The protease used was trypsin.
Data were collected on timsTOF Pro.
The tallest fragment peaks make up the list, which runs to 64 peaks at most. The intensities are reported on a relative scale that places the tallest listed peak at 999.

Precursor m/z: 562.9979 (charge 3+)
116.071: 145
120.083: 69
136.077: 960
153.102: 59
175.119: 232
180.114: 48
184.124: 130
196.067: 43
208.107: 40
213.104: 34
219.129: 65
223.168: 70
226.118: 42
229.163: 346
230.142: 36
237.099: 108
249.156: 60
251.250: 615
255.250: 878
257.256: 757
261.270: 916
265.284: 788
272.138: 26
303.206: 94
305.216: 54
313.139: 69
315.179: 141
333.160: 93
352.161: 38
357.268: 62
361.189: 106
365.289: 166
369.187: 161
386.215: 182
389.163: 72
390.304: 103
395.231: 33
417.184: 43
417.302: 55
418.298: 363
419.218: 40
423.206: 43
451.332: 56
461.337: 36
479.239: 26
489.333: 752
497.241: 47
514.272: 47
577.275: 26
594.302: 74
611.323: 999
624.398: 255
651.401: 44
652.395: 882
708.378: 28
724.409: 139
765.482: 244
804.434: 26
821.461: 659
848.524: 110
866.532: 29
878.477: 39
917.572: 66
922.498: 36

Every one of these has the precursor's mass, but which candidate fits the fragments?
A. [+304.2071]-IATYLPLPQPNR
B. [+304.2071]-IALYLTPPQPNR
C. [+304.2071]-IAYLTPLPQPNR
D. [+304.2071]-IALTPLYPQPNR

C, [+304.2071]-IAYLTPLPQPNR. b and y ions matched to peaks: 9 for A, 9 for B, 12 for C and 6 for D.

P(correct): 99%
Peak annotations: 136.077 = Y immonium, 175.119 = y1, 226.118 = int(PQ), 272.138 = y2-NH3, 305.216 = intact tag, 369.187 = y3-NH3, 386.215 = y3, 390.304 = a1, 418.298 = b1, 461.337 = a2, 489.333 = b2, 497.241 = y4-NH3, 514.272 = y4, 594.302 = y5-NH3, 611.323 = y5, 624.398 = a3, 652.395 = b3, 724.409 = y6, 765.482 = b4, 804.434 = y7-NH3, 821.461 = y7, 848.524 = b5-H2O, 866.532 = b5, 922.498 = y8